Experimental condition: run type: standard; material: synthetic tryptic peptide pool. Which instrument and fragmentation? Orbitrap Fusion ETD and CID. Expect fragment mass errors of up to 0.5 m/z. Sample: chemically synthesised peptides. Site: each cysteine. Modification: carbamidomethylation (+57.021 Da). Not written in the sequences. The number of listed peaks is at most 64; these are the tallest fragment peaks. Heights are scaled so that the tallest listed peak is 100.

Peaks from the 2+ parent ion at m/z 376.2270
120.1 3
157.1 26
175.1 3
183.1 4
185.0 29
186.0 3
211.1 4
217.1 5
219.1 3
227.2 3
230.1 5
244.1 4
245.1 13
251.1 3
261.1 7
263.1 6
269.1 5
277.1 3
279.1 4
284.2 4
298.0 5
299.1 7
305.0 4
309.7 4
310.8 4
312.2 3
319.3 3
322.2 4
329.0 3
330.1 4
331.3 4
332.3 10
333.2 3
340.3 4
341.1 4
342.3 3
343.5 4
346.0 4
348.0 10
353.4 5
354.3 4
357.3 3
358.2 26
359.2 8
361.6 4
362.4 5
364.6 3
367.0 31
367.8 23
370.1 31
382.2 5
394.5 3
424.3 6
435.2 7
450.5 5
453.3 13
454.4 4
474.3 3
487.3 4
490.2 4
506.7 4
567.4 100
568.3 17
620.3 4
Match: ALNALHL
Match confidence: 99%
Alternative assignments: -
Molecular formula: C34H58N10O9
Theoretical neutral mass: 750.4388 Da
Mass error: +0.8 ppm
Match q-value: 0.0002
Peptide ends: one end was not made by the enzyme
Stretches of unproven order: A1-L2
Labelled peaks:
mz,ion
157.1,a2+
185.0,b2+
251.1,y2-H2O+
269.1,y2+
299.1,b3+
367.0,parent-H2O++
370.1,b4+
382.2,y3+
453.3,y4+
454.4,y4+ isotope
567.4,y5+
568.3,y5+ isotope
620.3,b6+